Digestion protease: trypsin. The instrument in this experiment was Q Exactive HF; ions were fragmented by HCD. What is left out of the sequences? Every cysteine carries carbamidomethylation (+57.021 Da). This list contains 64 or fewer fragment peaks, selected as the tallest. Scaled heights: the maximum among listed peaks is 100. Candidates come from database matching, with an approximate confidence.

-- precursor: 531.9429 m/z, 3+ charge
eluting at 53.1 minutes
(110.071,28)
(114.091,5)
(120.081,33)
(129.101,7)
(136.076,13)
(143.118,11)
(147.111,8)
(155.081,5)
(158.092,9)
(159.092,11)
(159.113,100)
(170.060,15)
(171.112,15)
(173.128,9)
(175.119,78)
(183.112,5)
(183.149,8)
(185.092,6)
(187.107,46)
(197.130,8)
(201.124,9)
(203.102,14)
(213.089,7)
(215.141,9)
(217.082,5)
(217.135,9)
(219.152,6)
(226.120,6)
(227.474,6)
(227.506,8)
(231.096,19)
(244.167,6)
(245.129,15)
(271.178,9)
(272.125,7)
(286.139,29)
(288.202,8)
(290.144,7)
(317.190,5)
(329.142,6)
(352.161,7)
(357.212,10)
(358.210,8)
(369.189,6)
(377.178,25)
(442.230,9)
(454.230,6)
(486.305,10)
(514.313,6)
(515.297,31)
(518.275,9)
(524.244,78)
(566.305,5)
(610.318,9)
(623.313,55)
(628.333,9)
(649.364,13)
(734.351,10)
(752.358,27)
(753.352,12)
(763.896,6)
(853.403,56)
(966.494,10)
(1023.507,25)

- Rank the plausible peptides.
    SVLGDVGITEVFSDR (99%)

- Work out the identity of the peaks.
  159.11 -> a2; 175.12 -> y1; 524.24 -> y4; 853.40 -> y7; 623.31 -> y5; 187.11 -> b2; 120.08 -> imm(F); 286.14 -> internal-LGD; 752.36 -> y6; 1023.51 -> y9; 377.18 -> y3; 231.10 -> internal-TE; 171.11 -> internal-LG; 203.10 -> internal-TE-CO; 143.12 -> internal-LG-CO; 357.21 -> b4; 734.35 -> y6-H2O; 966.49 -> y8; 215.14 -> internal-IT; 610.32 -> b7-H2O; 158.09 -> y1-NH3; 628.33 -> b7; 197.13 -> internal-IT-H2O; 272.13 -> internal-GDV; 290.14 -> y2; 329.14 -> internal-GDVG; 454.23 -> b5-H2O

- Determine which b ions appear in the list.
  b2, b4 and b7.

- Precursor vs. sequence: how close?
  Theoretical m/z 531.9421; mass error +1.4 ppm.

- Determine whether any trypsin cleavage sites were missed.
  Zero.

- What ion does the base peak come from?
  The identity of the m/z 159.113 peak is a2: the first 2 residues (SV), charge 1+, minus CO.